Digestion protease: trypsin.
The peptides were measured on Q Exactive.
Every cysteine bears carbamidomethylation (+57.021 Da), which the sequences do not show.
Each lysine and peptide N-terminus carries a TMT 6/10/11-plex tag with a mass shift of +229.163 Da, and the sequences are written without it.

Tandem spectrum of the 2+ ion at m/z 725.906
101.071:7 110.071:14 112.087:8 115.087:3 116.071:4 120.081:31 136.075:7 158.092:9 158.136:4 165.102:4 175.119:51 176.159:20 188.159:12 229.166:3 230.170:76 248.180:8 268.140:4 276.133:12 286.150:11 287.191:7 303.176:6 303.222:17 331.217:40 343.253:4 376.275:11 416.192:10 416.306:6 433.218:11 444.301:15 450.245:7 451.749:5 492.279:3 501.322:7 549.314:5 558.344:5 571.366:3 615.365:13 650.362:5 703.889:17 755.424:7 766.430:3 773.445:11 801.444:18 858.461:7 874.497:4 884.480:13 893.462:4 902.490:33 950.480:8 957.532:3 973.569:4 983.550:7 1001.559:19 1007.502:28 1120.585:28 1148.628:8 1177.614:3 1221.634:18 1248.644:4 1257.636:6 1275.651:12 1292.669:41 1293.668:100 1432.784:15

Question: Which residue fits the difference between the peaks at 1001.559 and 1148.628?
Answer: Observed difference: 147.069. Matching residue: phenylalanine (F). Residue mass: 147.068.

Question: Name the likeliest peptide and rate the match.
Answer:
- TLGGGWTVFQR (99%)

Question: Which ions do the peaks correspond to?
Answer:
101.071 Q immonium
112.087 R-NH3 immonium
120.081 F immonium
158.092 y1-NH3
175.119 y1
230.170 whole tag
276.133 internal FQ
286.150 y2-NH3
303.176 y2
303.222 a1
331.217 b1
416.306 a2
433.218 y3-NH3
444.301 b2
450.245 y3
501.322 b3
549.314 y4
558.344 b4
615.365 b5
650.362 y5
773.445 a6
801.444 b6
874.497 a7
884.480 b7-H2O
893.462 y7
902.490 b7
950.480 y8
973.569 a8
983.550 b8-H2O
1001.559 b8
1007.502 y9
1120.585 y10
1148.628 b9

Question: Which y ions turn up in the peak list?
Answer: y1, y2, y3, y4, y5, y7, y8, y9 and y10.

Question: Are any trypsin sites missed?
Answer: None.

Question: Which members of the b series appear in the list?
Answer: b1, b2, b3, b4, b5, b6, b7, b8 and b9.